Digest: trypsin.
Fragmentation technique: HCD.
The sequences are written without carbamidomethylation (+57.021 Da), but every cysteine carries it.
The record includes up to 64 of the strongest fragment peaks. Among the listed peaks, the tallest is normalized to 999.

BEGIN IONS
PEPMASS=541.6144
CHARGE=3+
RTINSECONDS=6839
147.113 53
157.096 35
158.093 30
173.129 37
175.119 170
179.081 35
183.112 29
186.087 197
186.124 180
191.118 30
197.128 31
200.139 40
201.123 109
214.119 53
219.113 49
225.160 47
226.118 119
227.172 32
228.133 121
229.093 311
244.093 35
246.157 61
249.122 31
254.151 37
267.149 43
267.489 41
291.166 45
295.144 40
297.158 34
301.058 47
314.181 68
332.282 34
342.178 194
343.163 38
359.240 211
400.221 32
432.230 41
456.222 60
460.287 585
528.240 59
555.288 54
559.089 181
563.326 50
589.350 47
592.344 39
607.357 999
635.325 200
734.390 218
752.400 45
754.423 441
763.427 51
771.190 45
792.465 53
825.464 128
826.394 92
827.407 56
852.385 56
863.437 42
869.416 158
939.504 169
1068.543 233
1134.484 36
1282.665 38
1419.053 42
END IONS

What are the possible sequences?
[Carbamyl]-ANINVENAFFTLAR 0.99

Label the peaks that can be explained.
158.093 y1-NH3, 175.119 y1, 186.087 internal NA, 186.124 internal NV-CO, 191.118 internal AF-CO, 200.139 internal NI-CO, 214.119 internal NV, 219.113 internal AF, 228.133 internal NI, 229.093 b2, 244.093 internal EN, 246.157 y2, 249.122 internal FT, 267.149 internal FF-CO, 295.144 internal FF, 314.181 a3, 342.178 b3, 343.163 internal NVE, 359.240 y3, 456.222 b4, 460.287 y4, 555.288 b5, 589.350 y5-H2O, 607.357 y5, 754.423 y6, 825.464 y7, 852.385 b8-NH3, 869.416 b8, 939.504 y8, 1068.543 y9

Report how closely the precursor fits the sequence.
The error is +0.1 ppm, given a calculated m/z of 541.6144.

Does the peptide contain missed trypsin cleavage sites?
There are none.

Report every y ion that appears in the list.
y1, y2, y3, y4, y5, y6, y7, y8 and y9.

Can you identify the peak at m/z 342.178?
Assignment for m/z 342.178: b3, i.e. the first 3 residues (ANI), charge 1+.